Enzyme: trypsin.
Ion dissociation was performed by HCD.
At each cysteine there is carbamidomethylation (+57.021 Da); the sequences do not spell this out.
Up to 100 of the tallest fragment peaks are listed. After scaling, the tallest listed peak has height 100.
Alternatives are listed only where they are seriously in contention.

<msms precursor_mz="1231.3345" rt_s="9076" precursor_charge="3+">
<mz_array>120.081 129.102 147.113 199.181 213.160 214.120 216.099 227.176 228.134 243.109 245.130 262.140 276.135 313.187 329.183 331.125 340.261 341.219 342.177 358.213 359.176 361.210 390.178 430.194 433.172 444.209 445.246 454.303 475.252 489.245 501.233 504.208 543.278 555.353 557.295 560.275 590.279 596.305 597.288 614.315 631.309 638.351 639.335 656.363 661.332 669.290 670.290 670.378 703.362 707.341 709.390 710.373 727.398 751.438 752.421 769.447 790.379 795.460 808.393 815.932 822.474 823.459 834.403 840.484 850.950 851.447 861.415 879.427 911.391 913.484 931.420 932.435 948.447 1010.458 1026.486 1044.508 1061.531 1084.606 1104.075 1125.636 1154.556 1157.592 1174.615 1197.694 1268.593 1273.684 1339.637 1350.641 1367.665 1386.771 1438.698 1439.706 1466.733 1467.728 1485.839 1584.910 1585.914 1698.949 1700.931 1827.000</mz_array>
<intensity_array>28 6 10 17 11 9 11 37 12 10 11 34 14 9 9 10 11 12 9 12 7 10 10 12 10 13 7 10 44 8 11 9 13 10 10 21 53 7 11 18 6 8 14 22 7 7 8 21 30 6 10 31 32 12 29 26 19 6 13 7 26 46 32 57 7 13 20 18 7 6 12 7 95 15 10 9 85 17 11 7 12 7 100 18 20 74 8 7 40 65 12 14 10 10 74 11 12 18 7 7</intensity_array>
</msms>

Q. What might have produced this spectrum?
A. ILLNTDVAPFISDFTAFQNVVLVLLNMLDNVDK
Est. probability: 99%

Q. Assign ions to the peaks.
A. 1174.615 (y10) | 948.447 (y8) | 1061.531 (y9) | 1273.684 (y11) | 1485.839 (y13) | 1386.771 (y12) | 840.484 (b8) | 590.279 (y5) | 823.459 (b8-NH3) | 475.252 (y4) | 227.176 (b2) | 262.140 (y2) | 834.403 (y7) | 703.362 (y6) | 752.421 (b7-NH3) | 120.081 (Imm-F) | 822.474 (b8-H2O) | 769.447 (b7) | 670.378 (b6) | 560.275 (PFISD internal) | 1197.694 (b11) | 1698.949 (y15) | 199.181 (a2) | 1084.606 (b10) | 276.135 (FQ internal) | 444.209 (LNTD internal) | 931.420 (y8-NH3) | 228.134 (LN internal) | 751.438 (b7-H2O) | 1585.914 (y14 M+1) | 341.219 (LLN internal) | 430.194 (NTDV internal) | 358.213 (PFI internal) | 340.261 (b3) | 216.099 (NT internal) | 213.160 (VL internal) | 1584.910 (y14) | 245.130 (PF internal) | 361.210 (y3) | 390.178 (FQN internal) | 555.353 (b5) | 454.303 (b4) | 243.109 (QN internal) | 331.125 (NTD internal) | 147.113 (y1) | 313.187 (NVV internal) | 1044.508 (y9-NH3) | 329.183 (LNT internal) | 342.177 (QNV internal) | 214.120 (NV internal) | 489.245 (FQNV internal) | 359.176 (LNM internal) | 1827.000 (y16) | 445.246 (PFIS internal) | 1157.592 (y10-NH3) | 707.341 (PFISDF internal) | 129.102 (y1-H2O)

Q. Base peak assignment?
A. The ion at m/z 1174.615 is y10, corresponding to the last 10 residues (LLNMLDNVDK), charge 1+.

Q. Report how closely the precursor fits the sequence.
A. m/z calculated: 1231.3267. Resulting error: +6.3 ppm.

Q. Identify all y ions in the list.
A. y1, y2, y3, y4, y5, y6, y7, y8, y9, y10, y11, y12, y13, y14, y15 and y16.